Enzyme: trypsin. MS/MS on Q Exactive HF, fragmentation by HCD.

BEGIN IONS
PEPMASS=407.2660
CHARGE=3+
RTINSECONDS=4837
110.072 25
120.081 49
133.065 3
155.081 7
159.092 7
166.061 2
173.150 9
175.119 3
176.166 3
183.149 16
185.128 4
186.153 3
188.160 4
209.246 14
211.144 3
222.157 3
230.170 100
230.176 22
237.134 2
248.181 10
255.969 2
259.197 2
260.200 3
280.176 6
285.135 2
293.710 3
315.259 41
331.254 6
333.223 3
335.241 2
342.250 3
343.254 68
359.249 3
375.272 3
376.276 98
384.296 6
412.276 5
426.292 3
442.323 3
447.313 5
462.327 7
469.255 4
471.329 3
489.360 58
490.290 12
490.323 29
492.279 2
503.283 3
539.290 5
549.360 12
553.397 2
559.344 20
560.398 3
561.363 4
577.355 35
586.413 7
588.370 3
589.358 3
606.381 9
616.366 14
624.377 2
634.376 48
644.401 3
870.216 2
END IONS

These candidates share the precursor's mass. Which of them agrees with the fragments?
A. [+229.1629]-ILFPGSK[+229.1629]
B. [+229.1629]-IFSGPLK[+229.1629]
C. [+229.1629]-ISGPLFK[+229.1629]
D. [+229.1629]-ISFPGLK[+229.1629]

Final answer: B, [+229.1629]-IFSGPLK[+229.1629]. Totals of matched b and y ions: 2 for A, 8 for B, 2 for C and 4 for D.

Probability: 0.98
Interpreted peaks:
* 230.170 = whole tag
* 376.276 = y1
* 343.254 = b1
* 489.360 = y2
* 120.081 = F immonium
* 634.376 = b4
* 315.259 = a1
* 577.355 = b3
* 490.323 = b2
* 559.344 = b3-H2O
* 183.149 = int PL-CO
* 616.366 = b4-H2O
* 549.360 = a3
* 606.381 = a4
* 155.081 = int GP
* 586.413 = y3
* 462.327 = a2
* 211.144 = int PL
* 359.249 = y1-NH3
* 293.710 = y3^2